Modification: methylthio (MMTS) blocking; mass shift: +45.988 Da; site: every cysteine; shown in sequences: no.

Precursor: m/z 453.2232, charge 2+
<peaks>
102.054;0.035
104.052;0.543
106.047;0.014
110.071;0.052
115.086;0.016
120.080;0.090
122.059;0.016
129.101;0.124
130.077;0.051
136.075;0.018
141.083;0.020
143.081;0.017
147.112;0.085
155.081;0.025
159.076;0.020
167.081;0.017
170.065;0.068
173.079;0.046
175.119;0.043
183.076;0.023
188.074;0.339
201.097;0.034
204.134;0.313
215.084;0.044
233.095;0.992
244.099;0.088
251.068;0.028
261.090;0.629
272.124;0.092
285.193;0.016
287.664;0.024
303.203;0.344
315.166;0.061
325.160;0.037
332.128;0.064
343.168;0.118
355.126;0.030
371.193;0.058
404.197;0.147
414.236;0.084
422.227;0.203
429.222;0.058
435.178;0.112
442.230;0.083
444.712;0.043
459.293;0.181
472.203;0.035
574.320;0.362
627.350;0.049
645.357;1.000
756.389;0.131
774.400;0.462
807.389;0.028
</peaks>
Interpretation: MEAN(deam)GVVGK
Certainty: firm
Mods: deamidation on N4
Monoisotopic mass: 904.4324 Da
Mass error: -0.6 ppm
Explained intensity: 72%
From protein: FABP domain-containing protein (HPBE_LOCUS19360, A0A183GBA0)
Protein positions: 178-186
Organism: Heligmosomoides polygyrus
Precursor neutral mass: 904.432 Da
Order not fixed by the main ion series: G5-V6
Peak annotations:
| m/z | ion |
|---|---|
| 102.054 | Imm-E |
| 104.052 | Imm-M |
| 129.101 | y1-H2O |
| 147.112 | y1 |
| 204.134 | y2 |
| 233.095 | a2 |
| 261.090 | b2 |
| 272.124 | N(deam)GV internal |
| 285.193 | y3-H2O |
| 287.664 | y6^2 |
| 303.203 | y3 |
| 332.128 | b3 |
| 371.193 | N(deam)GVV internal |
| 444.712 | precursor-NH3^2 |
| 459.293 | y5 |
| 574.320 | y6 |
| 645.357 | y7 |
| 756.389 | y8-H2O |
| 774.400 | y8 |

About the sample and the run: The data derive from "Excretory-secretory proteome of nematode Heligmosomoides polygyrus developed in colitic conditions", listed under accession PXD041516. Taxon: Heligmosomoides polygyrus bakeri. The sample: material: excretory-secretory products; time: L4 stage (6 days post infection). The protease here was trypsin. Mass spectrometer used: LTQ Orbitrap Elite.